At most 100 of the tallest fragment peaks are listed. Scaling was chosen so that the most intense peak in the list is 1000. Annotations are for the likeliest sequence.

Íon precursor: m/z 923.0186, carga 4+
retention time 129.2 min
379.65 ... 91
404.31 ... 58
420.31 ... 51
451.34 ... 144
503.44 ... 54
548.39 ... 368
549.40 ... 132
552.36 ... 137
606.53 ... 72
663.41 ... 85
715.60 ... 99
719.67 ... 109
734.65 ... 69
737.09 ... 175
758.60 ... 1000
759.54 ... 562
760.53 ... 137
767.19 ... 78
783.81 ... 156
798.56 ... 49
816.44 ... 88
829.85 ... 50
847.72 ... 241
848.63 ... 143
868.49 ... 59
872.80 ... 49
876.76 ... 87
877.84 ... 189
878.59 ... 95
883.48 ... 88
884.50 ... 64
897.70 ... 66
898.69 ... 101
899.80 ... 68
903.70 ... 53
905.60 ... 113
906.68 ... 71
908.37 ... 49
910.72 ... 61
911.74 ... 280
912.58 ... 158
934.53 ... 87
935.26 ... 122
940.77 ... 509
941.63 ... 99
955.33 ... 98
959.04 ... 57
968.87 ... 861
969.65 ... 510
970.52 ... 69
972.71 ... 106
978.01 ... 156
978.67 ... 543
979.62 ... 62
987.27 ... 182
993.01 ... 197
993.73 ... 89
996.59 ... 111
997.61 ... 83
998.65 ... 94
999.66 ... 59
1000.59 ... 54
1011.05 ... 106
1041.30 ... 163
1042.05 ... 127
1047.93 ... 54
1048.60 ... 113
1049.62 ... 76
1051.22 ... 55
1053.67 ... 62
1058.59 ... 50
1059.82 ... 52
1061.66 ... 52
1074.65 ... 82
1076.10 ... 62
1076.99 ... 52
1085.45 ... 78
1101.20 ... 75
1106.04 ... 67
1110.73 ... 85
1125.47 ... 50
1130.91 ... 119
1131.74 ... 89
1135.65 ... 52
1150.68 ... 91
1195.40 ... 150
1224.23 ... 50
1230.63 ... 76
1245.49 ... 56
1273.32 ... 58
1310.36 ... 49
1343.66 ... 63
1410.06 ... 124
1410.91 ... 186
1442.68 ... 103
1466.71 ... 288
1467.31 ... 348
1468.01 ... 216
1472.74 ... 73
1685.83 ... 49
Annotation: 451.34 -> y1; 548.39 -> y2; 549.40 -> y2 13C; 606.53 -> b9^2; 715.60 -> y10^2; 719.67 -> b11^2; 758.60 -> y4; 759.54 -> y4 13C; 783.81 -> b12^2; 847.72 -> b13^2; 877.84 -> y13^2; 910.72 -> b6; 911.74 -> b15^2; 934.53 -> y14^2; 968.87 -> b16^2; 993.73 -> b7-18; 998.65 -> y16^2; 1130.91 -> b19^2; 1245.49 -> b21^2; 1410.06 -> b24^2; 1466.71 -> b25^2
First choice: [TMTpro]-HGLANLTAELLQQGANPNLQTEEALPLPK[TMTpro] 0.99
Error: +0.2 ppm
Explained intensity: 38%
Backbone bonds with an ion: 13 of 28
Source protein: Rabankyrin-5 (ANKFY1, Q9P2R3)
Measured neutral mass: 3688.045 Da

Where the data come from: Derived from Homo sapiens. Proteins were proteolysed with trypsin. Run on Orbitrap Fusion Lumos, fragmented with CID. Low-resolution MS/MS; allow 0.5 m/z on fragment masses.